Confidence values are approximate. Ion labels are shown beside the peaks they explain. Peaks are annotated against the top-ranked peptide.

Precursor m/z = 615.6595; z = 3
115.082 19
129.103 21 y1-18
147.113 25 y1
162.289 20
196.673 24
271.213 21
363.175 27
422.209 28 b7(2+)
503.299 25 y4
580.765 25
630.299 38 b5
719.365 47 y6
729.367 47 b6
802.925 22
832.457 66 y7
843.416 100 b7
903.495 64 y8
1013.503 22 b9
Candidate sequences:
1) C[+71.0371]RELGVNVALSEVWAK 70%

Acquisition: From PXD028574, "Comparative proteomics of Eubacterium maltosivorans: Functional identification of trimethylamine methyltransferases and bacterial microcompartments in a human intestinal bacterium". Species of origin: Eubacterium maltosivorans. Conditions of this sample: material: cells; medium: basal medium with 2.5 g/L peptone and 2.5 g/L yeast extract; time: late exponential phase. Digestion was done with trypsin. Data were collected with HCD fragmentation on Orbitrap Exploris 480.